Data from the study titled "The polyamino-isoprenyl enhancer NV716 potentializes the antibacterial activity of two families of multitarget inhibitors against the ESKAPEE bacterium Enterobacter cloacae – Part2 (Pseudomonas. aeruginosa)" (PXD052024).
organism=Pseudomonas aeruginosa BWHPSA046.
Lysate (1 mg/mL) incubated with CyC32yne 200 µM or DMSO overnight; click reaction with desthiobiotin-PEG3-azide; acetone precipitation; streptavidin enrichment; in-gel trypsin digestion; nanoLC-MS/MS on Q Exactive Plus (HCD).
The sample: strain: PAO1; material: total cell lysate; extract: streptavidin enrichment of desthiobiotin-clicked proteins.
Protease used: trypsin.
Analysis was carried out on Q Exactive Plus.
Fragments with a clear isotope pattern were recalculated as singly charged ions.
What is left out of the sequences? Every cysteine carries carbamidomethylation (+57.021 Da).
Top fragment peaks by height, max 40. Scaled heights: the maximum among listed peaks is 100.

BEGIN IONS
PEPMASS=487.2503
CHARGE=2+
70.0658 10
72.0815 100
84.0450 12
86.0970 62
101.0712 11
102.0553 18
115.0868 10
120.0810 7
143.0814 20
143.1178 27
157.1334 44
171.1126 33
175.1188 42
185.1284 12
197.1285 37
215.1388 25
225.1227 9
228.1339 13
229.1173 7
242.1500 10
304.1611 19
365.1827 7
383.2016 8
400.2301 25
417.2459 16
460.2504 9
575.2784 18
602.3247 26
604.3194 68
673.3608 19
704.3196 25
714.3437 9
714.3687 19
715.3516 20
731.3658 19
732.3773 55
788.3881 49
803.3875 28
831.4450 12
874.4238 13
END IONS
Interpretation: VAVEDAVDR
Confidence in the match: almost certain, 99%
Other candidates: none in contention
Mods: none
Elemental formula: C40H68N12O16
Calculated monoisotopic mass: 972.4876 Da
Matched intensity: 33%
Bond coverage: 6 of 8
Stretches of unproven order: A6-D8
Fragment ions:
mz,ion
175.1188,y1
460.2504,y4
575.2784,y5
704.3196,y6
803.3875,y7
874.4238,y8
171.1126,b2
143.1178,a2
72.0815,immonium V
84.0450,immonium E-H2O
102.0553,immonium E